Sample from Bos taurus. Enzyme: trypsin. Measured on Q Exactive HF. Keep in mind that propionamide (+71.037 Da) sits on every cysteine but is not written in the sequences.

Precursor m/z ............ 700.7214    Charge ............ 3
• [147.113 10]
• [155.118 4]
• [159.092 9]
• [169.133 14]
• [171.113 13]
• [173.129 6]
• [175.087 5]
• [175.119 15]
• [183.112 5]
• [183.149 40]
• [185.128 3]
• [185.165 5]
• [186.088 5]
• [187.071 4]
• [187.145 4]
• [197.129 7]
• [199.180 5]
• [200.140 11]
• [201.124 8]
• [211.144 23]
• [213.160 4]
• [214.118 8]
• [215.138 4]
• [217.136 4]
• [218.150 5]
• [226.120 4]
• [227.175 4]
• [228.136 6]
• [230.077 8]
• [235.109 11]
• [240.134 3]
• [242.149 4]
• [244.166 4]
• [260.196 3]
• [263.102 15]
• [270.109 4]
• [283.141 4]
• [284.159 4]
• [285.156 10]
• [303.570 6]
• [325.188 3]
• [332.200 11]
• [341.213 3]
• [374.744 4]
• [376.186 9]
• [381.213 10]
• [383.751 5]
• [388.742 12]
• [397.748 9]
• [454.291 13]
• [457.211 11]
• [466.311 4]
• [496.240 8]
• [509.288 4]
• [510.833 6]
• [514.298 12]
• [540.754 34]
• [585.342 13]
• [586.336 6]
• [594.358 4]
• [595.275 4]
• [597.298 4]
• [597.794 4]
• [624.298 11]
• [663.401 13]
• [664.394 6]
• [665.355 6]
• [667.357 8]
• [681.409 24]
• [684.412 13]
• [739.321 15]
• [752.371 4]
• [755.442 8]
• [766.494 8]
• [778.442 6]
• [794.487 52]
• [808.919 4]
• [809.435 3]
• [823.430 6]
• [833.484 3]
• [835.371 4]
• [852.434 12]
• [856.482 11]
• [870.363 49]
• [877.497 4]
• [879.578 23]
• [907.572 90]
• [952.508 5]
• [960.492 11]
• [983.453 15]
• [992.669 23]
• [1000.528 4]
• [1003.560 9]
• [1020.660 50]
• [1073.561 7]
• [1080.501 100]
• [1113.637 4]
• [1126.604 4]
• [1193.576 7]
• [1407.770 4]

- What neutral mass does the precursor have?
  2099.142 Da, obtained as 3 × (m/z − 1.00728).

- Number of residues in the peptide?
  18 residues in total.

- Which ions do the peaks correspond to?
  [(147.113, "y1+ +K"), (218.150, "y2+ +A"), (381.213, "y3+ +Y"), (496.240, "y4+ +D"), (624.298, "y5+ +Q"), (739.321, "y6+ +D"), (870.363, "y7+ +M"), (983.453, "y8+ +I"), (1080.501, "y9+ +P"), (540.754, "y9++"), (1193.576, "y10+ +L"), (597.298, "y10++"), (466.311, "b4+"), (681.409, "b6+ +QS"), (794.487, "b7+ +L"), (397.748, "b7++"), (907.572, "b8+ +L"), (454.291, "b8++"), (1020.660, "b9+ +L"), (510.833, "b9++"), (200.140, "y2-H2O+"), (201.124, "y2-NH3+"), (808.919, "y14-H2O++"), (663.401, "b6-H2O+"), (332.200, "b6-H2O++"), (388.742, "b7-H2O++"), (766.494, "a7+"), (879.578, "a8+"), (169.133, "int(PV-CO)"), (183.149, "int(LP-CO)"), (185.165, "int(VL-CO)"), (197.129, "int(PV)"), (199.180, "int(LL-CO)"), (211.144, "int(LP)"), (213.160, "int(VL)"), (227.175, "int(LL)"), (235.109, "int(YA)"), (242.149, "int(LQ)"), (457.211, "int(PIMD)"), (597.794, "y10++ isotope")]

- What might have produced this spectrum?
  1. RPVLQSLLLPIMDQDYAK, very strong